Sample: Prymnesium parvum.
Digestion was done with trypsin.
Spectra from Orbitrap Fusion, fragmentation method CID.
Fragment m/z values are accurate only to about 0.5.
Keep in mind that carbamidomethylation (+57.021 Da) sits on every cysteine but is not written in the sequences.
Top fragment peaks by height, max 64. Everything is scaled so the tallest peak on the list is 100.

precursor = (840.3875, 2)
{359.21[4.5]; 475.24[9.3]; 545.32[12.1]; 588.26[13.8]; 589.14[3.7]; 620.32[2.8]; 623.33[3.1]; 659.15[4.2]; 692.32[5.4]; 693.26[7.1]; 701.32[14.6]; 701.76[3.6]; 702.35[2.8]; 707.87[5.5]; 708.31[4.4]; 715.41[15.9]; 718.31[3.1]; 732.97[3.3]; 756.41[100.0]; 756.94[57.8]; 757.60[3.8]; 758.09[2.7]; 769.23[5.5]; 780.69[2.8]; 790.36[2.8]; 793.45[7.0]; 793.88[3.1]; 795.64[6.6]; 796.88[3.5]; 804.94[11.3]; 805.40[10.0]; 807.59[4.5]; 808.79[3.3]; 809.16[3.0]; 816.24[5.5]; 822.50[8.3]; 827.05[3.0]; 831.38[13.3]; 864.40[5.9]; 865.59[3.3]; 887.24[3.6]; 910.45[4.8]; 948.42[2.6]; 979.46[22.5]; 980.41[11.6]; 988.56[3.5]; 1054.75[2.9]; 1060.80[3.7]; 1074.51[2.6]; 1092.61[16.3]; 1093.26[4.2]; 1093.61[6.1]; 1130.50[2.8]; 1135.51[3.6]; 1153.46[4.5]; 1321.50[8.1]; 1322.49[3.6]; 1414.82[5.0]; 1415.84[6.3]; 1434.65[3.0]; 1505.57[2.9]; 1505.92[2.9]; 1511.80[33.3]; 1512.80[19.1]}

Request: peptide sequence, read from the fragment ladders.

With m/z 840.3875 and charge 2+, the precursor has a neutral mass of 1678.760 Da.

y-ion series, C-terminus onward, starting at 19.018 (water plus a proton):
y ion 359.21: +340.19 = an open gap
y ion 545.32: +186.11 = a mass that would fit W, or A + D, or E + G, or S + V
y ion 692.32: +147.00 = a gap consistent with F, or M(+15.99)
y ion 793.45: +101.13 = T
y ion 864.40: +70.95 = A
y ion 979.46: +115.06 = D
y ion 1092.61: +113.15 = L/I
Interval from the last y ion to the full peptide (MH+): 587.16 = an open gap

b series, N-terminal end first, starting from the mass of a proton (1.007):
b ion 475.24: +474.23 = an open gap
b ion 588.26: +113.02 = L/I
b ion 701.32: +113.06 = L/I
b ion 816.24: +114.92 = D
b ion 988.56: +172.32 = a mass that would fit A + T, or D + G
b ion 1135.51: +146.95 = a gap consistent with F, or M(+15.99)
b ion 1321.50: +185.99 = a mass that would fit W, or A + D, or E + G, or S + V
b ion 1434.65: +113.15 = L/I
b ion 1505.57: +70.92 = A
Step from the final b ion to the whole peptide (MH+ - H2O): 156.19 = R

Together the steps give <gap 474.23>LLDAT<gap 146.95><gap 185.99>LAR, with each open stretch written as its mass. L = Leu or Ile.

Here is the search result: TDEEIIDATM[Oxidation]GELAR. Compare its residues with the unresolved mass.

The gap of 474.23 is TDEE, calculated 474.160.
The gap of 146.95 is M[Oxidation], calculated 147.035.
The gap of 185.99 is GE, calculated 186.064.
Total: 1678.772 Da calculated, 1678.760 Da from the precursor.

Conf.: 99%
Peak annotations: y3 = 359.21, y5 = 545.32, y6 = 692.32, y7 = 793.45, y8 = 864.40, y9 = 979.46, y10 = 1092.61, b4 = 475.24, b5 = 588.26, b6 = 701.32, b7 = 816.24, b9 = 988.56, b10 = 1135.51, b12 = 1321.50, b13 = 1434.65, b14 = 1505.57, y10-18 = 1074.51, precursor-18(2+) = 831.38, b5 isotope = 589.14, y8 isotope = 865.59, y9 isotope = 980.41, b12 isotope = 1322.49